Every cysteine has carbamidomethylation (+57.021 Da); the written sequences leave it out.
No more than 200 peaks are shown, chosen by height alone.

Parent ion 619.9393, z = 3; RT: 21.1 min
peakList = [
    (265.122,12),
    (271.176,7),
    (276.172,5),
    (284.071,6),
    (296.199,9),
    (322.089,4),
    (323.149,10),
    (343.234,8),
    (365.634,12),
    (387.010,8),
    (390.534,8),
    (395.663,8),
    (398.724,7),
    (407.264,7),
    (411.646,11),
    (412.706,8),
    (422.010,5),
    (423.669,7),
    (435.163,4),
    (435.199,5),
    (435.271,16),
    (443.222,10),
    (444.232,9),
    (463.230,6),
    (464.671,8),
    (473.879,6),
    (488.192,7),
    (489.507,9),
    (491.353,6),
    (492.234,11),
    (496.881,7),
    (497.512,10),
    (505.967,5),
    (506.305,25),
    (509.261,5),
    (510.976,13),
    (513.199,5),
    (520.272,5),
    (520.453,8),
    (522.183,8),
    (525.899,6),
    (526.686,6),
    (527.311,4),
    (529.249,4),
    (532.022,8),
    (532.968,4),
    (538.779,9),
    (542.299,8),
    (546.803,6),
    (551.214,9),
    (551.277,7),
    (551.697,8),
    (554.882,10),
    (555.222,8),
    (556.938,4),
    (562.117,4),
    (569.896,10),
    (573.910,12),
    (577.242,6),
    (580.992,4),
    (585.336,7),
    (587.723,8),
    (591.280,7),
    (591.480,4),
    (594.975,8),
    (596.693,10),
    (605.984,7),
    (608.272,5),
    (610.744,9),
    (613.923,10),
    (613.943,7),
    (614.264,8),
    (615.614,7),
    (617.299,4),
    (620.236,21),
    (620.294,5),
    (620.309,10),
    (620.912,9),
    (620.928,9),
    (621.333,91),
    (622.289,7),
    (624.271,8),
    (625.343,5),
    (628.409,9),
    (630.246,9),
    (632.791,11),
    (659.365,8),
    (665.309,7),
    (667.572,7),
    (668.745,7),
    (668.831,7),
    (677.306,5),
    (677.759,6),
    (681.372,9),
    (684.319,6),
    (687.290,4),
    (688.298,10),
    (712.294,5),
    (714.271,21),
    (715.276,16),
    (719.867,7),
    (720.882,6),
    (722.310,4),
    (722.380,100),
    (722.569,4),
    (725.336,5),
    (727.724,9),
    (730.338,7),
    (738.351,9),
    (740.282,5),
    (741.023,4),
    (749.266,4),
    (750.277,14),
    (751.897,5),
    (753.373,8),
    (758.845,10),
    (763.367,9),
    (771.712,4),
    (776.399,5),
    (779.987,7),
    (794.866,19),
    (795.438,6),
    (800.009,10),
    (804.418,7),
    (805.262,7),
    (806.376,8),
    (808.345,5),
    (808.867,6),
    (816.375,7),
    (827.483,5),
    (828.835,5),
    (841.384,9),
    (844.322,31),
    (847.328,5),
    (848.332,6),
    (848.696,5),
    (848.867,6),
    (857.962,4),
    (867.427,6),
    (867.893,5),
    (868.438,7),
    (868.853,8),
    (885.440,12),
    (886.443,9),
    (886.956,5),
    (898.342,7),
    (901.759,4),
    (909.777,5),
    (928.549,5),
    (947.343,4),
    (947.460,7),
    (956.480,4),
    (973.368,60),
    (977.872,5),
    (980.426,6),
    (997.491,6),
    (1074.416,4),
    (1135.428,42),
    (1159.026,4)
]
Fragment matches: 271.176 (y2-NH3), 435.271 (y3), 443.222 (y7²⁺), 506.305 (y4), 620.236 (int PMDFE), 722.380 (y6), 808.345 (y13-H2O²⁺), 844.322 (b7), 867.427 (y7-H2O), 885.440 (y7), 886.443 (y7 13C), 973.368 (b8)
ID: SHPMDFEEYTDAFLR
Chance of being right: 90%
Monoisotopic mass: 1856.8039 Da
Error: -4.2 ppm
Intensity explained: 21%
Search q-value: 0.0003
Observed mass: 1856.796 Da

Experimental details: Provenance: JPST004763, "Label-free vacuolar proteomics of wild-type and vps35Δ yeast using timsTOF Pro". The biological source of the sample is Saccharomyces cerevisiae. The sample: strain: BY4741; material: isolated vacuoles; genotype: vps35 deletion; time: stationary phase. Protein digestion was performed with trypsin. The mass spectrometer was timsTOF Pro.